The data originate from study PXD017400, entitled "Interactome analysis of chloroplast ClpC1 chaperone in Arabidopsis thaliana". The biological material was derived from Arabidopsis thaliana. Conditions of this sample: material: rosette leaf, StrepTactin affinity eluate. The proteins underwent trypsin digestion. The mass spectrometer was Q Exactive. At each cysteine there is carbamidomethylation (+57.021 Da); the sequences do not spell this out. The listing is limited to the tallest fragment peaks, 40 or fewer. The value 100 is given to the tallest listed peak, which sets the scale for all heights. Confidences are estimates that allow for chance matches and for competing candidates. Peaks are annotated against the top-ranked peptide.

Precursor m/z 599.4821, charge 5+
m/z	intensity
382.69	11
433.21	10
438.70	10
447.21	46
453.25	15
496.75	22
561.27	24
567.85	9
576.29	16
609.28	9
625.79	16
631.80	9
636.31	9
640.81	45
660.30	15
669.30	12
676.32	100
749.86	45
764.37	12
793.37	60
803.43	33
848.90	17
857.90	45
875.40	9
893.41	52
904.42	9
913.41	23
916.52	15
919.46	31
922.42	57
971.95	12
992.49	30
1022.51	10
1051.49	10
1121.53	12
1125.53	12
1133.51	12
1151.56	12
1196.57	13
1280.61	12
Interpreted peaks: [(453.25, "y4"), (576.29, "y9(2+)"), (631.80, "b12-17(2+)"), (636.31, "internal PLSHNS"), (640.81, "y10(2+)"), (676.32, "y11(2+)"), (749.86, "y12(2+)"), (793.37, "y13(2+)"), (848.90, "y14-18(2+)"), (857.90, "y14(2+)"), (904.42, "b9-18"), (913.41, "y23(3+)"), (922.42, "b9"), (971.95, "y16(2+)"), (1022.51, "y8"), (1051.49, "b10"), (1133.51, "b11-17"), (1151.56, "y9"), (1280.61, "y10")]
Interpretation: SAPLSHNSQEVEESFAEEEFRHPTVH (90%)
PTMs: none
Chemical formula: C129H189N37O46
Calculated monoisotopic mass: 2992.3587 Da
Explained intensity: 56%
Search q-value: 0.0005
Stretches of unproven order: S1-P3, L4-Q9, V11-E12, E19-H22, P23-H26